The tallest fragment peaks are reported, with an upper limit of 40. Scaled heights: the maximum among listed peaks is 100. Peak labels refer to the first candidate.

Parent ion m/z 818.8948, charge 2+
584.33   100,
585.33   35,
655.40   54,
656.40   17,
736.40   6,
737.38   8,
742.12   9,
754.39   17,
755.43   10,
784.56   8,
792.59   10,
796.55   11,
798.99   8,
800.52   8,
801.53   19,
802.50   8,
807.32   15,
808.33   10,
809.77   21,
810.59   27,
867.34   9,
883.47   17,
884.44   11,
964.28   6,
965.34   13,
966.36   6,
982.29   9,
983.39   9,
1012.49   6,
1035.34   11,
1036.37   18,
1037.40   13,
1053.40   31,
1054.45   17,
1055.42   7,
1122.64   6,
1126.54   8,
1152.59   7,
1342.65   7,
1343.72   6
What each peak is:
y6 584.33
y7 655.40
y6 13C 585.33
b9 1053.40
p-H2O²⁺ 809.77
b9-NH3 1036.37
y7 13C 656.40
b9 13C 1054.45
y8 or b6 754.39
y9 883.47
b9-NH3 13C 1037.40
b8-NH3 965.34
y9 13C 884.44
b9-H2O 1035.34
b8 982.29
y11 1126.54
y13 1342.65
b8-H2O 964.28
a10 1122.64
y10 1012.49
b8-NH3 13C 966.36
y13 13C 1343.72
Possible peptides:
1. FFSENEEVAPGPSVK 99%
PTMs: none; Calculated mass: 1635.7781 Da; Bond coverage: 6 of 14; Stretches of unproven order: S3-E4, E7-V8, P10-K15

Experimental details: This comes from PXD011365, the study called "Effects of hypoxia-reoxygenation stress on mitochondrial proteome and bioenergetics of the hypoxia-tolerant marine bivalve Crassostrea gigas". The sample was sourced from Magallana gigas. Sample details: material: gill mitochondria; extract: phosphoprotein-enriched mitochondrial proteins. Digest: trypsin. Fragment tolerance: 0.5 m/z.